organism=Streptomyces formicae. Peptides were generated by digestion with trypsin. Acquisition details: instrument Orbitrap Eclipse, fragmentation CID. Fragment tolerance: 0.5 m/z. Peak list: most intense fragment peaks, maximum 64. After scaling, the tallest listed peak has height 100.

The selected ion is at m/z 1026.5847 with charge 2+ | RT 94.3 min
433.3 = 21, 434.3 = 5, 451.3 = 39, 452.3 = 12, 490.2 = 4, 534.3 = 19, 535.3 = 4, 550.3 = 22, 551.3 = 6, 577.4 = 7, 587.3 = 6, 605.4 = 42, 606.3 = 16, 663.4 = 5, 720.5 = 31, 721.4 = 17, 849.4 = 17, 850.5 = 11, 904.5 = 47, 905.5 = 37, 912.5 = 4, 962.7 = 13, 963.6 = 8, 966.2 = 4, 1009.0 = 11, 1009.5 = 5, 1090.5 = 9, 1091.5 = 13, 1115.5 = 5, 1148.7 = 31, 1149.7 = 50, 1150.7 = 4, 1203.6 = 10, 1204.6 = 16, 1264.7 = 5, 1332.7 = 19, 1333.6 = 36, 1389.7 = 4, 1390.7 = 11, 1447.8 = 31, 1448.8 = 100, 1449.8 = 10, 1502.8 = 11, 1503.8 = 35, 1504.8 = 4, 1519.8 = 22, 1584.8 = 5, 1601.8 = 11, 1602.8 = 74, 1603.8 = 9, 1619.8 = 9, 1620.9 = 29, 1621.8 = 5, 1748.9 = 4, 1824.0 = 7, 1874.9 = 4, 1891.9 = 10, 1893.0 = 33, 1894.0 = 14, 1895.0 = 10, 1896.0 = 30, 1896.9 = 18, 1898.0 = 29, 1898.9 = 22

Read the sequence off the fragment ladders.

A precursor at m/z 1026.5847 with charge 2+ means a neutral mass of 2051.155 Da.

Starting from water plus a proton (19.018), the y series reads from the C-terminus:
y1 451.3: +432.3 = K(+304.21)
y2 550.3: +99.0 = V
y3 663.4: +113.1 = L/I
y4 720.5: +57.1 = G
y5 849.4: +128.9 = E
y6 962.7: +113.3 = L/I
y7 1148.7: +186.0 = W
y ion 1447.8: +299.1 = a gap, perhaps L/I + W
y ion 1619.8: +172.0 = a gap, perhaps A + T, or D + G
Delta mass, final y ion to intact peptide (MH+): 432.4 = Q with the terminal +304.21

The b ladder begins at 1.007 (a proton) and is read from the N-terminus:
b1 433.3: +432.3 = Q with the terminal +304.21
b2 534.3: +101.0 = T
b3 605.4: +71.1 = A
b ion 904.5: +299.1 = a gap, perhaps L/I + W
b ion 1090.5: +186.0 = W
b ion 1203.6: +113.1 = L/I
b ion 1332.7: +129.1 = E
b ion 1389.7: +57.0 = G
b ion 1502.8: +113.1 = L/I
b ion 1601.8: +99.0 = V
(MH+ - H2O) less the final b ion: 432.4 = K(+304.21)

Combined: [+304.2071]-QTA{299.1}WLEGLVK[+304.2071]. These steps give only the mass of each gap. I and L are not distinguished.

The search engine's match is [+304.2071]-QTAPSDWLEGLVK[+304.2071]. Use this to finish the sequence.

299.1 Da is PSD, whose residues add up to 299.112.
The peptide's calculated mass is 2051.155 Da.

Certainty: 99%
Annotation:
  451.3 y1
  550.3 y2
  663.4 y3
  720.5 y4
  849.4 y5
  962.7 y6
  1148.7 y7
  1447.8 y10
  1619.8 y12
  433.3 b1
  534.3 b2
  605.4 b3
  904.5 b6
  1090.5 b7
  1203.6 b8
  1332.7 b9
  1389.7 b10
  1502.8 b11
  1601.8 b12
  1602.8 y12-NH3
  587.3 b3-H2O
  1584.8 b12-NH3
  577.4 a3
  452.3 y1 isotope
  535.3 b2 isotope
  551.3 y2 isotope
  606.3 b3 isotope
  721.4 y4 isotope
  850.5 y5 isotope
  963.6 y6 isotope
  1603.8 y12-NH3 isotope